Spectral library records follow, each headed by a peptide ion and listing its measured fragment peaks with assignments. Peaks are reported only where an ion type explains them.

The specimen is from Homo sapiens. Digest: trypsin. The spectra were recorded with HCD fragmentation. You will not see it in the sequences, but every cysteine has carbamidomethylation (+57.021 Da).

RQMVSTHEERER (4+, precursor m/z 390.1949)
602.308/3 (b5);
584.298/3 (b5-H2O);
571.781/15 (y9(2+));
522.247/100 (y8(2+));
515.276/7 (b4);
513.735/4 (y8-NH3(2+));
513.242/7 (y8-H2O(2+));
487.281/4 (a4);
478.731/21 (y7(2+));
469.726/2 (y7-H2O(2+));
455.189/3 (internal-STHE);
428.207/22 (y6(2+));
419.693/5 (y6-NH3(2+));
416.207/53 (b3);
388.212/13 (a3);
385.691/5 (parent-H2O(4+));
359.677/4 (y5(2+));
350.674/3 (y5-H2O(2+));
348.500/3 (y8(3+));
319.489/3 (y7(3+));
295.156/6 (y4(2+));
285.807/6 (y6(3+));
285.167/43 (b2);
257.172/2 (a2);
239.114/3 (internal-TH);
175.119/9 (y1);
110.072/11 (imm H);
104.053/23 (imm M)
Assignment confidence: 99%

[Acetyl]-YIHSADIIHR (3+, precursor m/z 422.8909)
842.397/11 (b7);
811.439/47 (y7);
729.318/73 (b6);
724.410/17 (y6);
653.370/16 (y5);
614.291/6 (b5);
596.285/8 (b5-H2O);
543.255/11 (b4);
538.345/25 (y4);
531.293/7 (y9(2+));
522.293/5 (y9-H2O(2+));
474.753/36 (y8(2+));
465.750/18 (y8-H2O(2+));
456.223/18 (b3);
425.260/73 (y3);
411.162/29 (internal-HSAD);
408.235/5 (y3-NH3);
406.224/11 (y7(2+));
316.837/14 (y8(3+));
312.177/100 (y2);
295.149/11 (y2-NH3);
294.166/9 (y2-H2O);
274.102/7 (internal-SAD);
269.675/13 (y4(2+));
251.150/26 (internal-IH);
225.098/15 (internal-HS);
223.155/6 (internal-IH-CO);
213.134/13 (y3(2+));
206.080/5 (b1);
178.086/40 (a1);
175.119/52 (y1);
156.592/10 (y2(2+));
136.075/95 (imm Y);
110.071/81 (imm H)
Assignment confidence: 99%

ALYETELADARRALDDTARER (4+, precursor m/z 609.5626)
902.447/18 (b16(2+));
788.730/8 (y20(3+));
751.038/98 (y19(3+));
747.374/11 (y6);
730.353/6 (y6-NH3);
696.684/45 (y18(3+));
654.004/45 (y17(3+) isotope);
653.671/31 (y17(3+));
632.343/8 (y5);
619.989/10 (y16(3+));
605.559/5 (parent-NH3(4+) isotope);
605.307/8 (parent-NH3(4+));
605.060/5 (parent-H2O(4+));
592.052/27 (y20(4+) isotope);
591.802/20 (y20(4+));
576.975/7 (y15(3+));
563.781/69 (y19(4+) isotope);
563.531/46 (y19(4+));
477.258/23 (y12(3+));
374.190/18 (y6(2+));
348.192/6 (b3);
316.676/49 (y5(2+));
293.113/6 (internal-YE);
265.116/8 (internal-YE-CO);
185.128/33 (b2);
175.119/27 (y1);
157.133/100 (a2);
136.075/71 (imm Y);
102.055/7 (imm E)
Assignment confidence: 99%